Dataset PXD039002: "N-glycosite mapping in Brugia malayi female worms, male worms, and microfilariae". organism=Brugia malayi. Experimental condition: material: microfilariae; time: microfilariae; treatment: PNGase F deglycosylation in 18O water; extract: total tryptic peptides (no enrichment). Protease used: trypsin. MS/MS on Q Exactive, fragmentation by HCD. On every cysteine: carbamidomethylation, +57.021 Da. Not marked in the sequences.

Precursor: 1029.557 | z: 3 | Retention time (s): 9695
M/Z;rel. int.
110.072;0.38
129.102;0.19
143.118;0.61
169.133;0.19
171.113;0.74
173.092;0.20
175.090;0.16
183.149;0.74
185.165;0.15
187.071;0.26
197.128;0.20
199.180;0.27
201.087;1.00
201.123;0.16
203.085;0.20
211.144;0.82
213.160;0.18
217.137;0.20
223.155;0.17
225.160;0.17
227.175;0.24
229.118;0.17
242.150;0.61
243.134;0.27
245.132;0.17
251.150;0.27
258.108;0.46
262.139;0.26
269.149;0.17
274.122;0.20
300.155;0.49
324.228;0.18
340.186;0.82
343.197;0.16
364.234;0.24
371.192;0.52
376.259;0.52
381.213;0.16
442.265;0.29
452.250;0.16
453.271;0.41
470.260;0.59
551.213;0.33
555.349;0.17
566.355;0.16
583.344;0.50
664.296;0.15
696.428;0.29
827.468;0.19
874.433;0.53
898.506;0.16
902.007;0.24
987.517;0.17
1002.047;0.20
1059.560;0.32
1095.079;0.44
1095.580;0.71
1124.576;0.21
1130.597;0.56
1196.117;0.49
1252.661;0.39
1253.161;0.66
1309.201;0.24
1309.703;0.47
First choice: GLAEVIIMAADAEPLEIILHLPLLCEDK
Est. probability: 99%
Explained intensity: 94%; Species: Brugia malayi; Observed mass: 3085.649 Da; Residues whose order the peaks leave open: G1-L2, A12-E13, P14-L19, P22-L23, C25-E26, D27-K28
Peak assignments:
262.139	y2
551.213	y4
664.296	y5
874.433	y7
987.517	y8
1124.576	y9
902.007	y15(2+)
1002.047	y17(2+)
1059.560	y18(2+)
1095.079	y19(2+)
1130.597	y20(2+)
1196.117	y21(2+)
1252.661	y22(2+)
1309.201	y23(2+)
171.113	b2
242.150	b3
371.192	b4
470.260	b5
583.344	b6
696.428	b7
827.468	b8
898.506	b9
129.102	y1-H2O
452.250	b5-H2O
143.118	a2
343.197	a4
442.265	a5
555.349	a6
173.092	int AE-CO
175.090	int MA-CO
183.149	int PL-CO
185.165	int VI-CO
187.071	int AD
199.180	int II-CO
201.087	int AE
201.123	int EV-CO
203.085	int MA
211.144	int PL
213.160	int VI
217.137	int IM-CO
223.155	int LH-CO
227.175	int II
229.118	int EV
243.134	int LE
245.132	int IM
251.150	int LH
258.108	int AAD
274.122	int LC
300.155	int AEV
324.228	int LPL
340.186	int EPL
364.234	int ILH
453.271	int PLEI
566.355	int PLEII
110.072	imm(H)
1095.580	y19(2+) M+1
1253.161	y22(2+) M+1
1309.703	y23(2+) M+1